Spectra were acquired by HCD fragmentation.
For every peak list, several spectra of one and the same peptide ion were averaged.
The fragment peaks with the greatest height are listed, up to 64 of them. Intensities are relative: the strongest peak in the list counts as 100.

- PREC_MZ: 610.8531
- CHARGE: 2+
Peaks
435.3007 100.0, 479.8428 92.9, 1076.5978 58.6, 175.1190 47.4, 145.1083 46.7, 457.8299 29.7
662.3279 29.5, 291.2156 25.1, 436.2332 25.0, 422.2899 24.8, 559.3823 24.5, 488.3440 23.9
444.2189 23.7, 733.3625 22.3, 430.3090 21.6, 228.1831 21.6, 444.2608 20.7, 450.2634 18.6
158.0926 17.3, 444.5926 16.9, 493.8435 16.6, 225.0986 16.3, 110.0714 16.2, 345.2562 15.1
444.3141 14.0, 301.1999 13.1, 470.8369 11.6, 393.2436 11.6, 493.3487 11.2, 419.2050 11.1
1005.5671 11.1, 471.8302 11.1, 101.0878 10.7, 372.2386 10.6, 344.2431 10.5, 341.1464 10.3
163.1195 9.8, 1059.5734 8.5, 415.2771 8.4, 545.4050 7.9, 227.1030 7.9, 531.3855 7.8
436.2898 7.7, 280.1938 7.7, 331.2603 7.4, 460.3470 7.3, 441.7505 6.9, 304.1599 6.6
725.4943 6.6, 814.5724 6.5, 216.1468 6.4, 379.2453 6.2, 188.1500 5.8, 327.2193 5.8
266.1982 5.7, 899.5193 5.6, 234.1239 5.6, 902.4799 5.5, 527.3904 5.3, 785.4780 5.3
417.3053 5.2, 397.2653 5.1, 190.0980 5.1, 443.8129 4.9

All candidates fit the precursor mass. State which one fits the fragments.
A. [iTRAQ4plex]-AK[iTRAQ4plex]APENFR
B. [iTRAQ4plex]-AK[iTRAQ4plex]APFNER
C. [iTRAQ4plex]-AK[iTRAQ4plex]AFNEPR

Final answer: A, [iTRAQ4plex]-AK[iTRAQ4plex]APENFR. Matched b and y ions per candidate: 12 for A, 8 for B and 7 for C.

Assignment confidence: secure
Matched peaks: y1+ (175.12), y3+ (436.23), y5+ (662.33), y6+ (733.36), y7+ (1005.57), b1+ (216.15), b2+ (488.34), b3+ (559.38), b5+ (785.48), b5++ (393.24), b6+ (899.52), b6++ (450.26), y1-NH3+ (158.09), y3-NH3+ (419.21), b6-NH3++ (441.75), a1+ (188.15), a2+ (460.35), a3+ (531.39), int. PEN (341.15), intact tag (145.11)